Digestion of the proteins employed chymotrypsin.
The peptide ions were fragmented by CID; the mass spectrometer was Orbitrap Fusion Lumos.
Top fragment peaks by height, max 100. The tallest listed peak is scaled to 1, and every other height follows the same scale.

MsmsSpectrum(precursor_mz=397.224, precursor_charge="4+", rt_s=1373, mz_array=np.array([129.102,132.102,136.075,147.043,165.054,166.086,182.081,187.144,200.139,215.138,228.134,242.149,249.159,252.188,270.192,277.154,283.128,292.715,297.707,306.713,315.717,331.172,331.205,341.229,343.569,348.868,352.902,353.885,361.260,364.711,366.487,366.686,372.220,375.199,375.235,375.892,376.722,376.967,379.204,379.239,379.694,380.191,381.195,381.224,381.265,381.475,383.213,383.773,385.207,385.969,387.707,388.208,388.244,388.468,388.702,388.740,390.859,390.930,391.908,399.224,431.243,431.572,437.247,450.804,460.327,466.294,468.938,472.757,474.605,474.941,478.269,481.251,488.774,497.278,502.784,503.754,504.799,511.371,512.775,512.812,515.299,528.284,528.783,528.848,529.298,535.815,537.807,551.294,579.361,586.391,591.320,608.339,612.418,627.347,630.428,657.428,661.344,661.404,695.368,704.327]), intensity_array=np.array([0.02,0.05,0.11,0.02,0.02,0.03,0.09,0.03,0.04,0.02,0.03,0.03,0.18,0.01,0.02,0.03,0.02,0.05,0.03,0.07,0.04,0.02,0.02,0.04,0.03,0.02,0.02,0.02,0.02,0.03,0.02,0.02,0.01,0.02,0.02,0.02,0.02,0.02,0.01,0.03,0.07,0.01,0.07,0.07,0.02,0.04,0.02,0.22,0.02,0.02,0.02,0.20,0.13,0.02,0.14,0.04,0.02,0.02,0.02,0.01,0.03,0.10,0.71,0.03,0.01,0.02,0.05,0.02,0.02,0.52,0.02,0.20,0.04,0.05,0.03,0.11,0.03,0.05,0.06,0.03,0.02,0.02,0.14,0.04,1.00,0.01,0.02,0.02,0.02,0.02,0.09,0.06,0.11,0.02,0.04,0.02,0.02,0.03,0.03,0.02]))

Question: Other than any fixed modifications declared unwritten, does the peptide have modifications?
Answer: Yes - oxidation on M6.

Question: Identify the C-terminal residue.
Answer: The residue is tyrosine (Y).

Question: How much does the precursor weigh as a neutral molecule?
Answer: Taking the proton mass 1.00728 off the m/z and then multiplying by 4 gives 1584.867 Da.

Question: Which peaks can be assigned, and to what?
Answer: 136.075: imm. Y, 182.081: y1, 249.159: a2, 277.154: b2, 331.205: y5++, 381.224: precursor-CH4SO++++, 381.475: precursor-CH4SO++++ M+1, 431.243: b11+++, 437.247: y11+++, 468.938: b12+++, 474.941: y12+++, 497.278: y8++, 529.298: precursor+++, 591.320: y10++, 661.404: y5

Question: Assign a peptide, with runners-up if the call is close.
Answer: YIKSTM[+15.9949]GKPIRIY - firm

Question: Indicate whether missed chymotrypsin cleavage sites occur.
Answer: 1: after Y1.

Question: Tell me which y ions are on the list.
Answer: y1, y5, y8, y10, y11 and y12.